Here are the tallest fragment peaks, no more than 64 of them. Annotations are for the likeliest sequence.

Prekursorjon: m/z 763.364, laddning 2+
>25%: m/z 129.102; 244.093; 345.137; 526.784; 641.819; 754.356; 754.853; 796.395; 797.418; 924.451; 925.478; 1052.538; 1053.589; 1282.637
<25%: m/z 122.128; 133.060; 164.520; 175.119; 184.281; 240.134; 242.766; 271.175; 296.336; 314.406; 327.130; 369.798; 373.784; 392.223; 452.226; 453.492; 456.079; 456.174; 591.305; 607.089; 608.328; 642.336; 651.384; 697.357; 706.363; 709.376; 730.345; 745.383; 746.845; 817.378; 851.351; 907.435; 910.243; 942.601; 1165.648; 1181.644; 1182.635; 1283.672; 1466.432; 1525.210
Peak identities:
175.119	y1 +R
452.226	y3 +YN
709.376	y6 +TGV
796.395	y7 +S
924.451	y8 +Q
1052.538	y9 +K
526.784	y9²⁺
591.305	y10²⁺ +E
1282.637	y11 +T
641.819	y11²⁺
244.093	b2 +N[+0.9840]Q
345.137	b3 +T
730.345	b6 +EKQ
817.378	b7 +S
907.435	y8-NH3
327.130	b3-H2O
456.174	b4-H2O
754.356	parent-H2O²⁺
754.853	parent-NH3²⁺
Peptide: N[+0.9840]QTEKQSTGVYNR
Estimated confidence: medium, 70%
Lower-ranked matches: NQ[+0.9840]TEKQSTGVYNR [very low, 30%]
Positional isomers that this scan does not fully resolve.
Species: Homo sapiens
Observed mass: 1524.713 Da

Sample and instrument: This one is from Homo sapiens. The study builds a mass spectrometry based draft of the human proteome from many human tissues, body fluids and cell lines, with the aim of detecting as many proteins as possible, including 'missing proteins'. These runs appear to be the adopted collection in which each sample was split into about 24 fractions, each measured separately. The peptides come from proteins digested with trypsin. How were the ions fragmented? By HCD.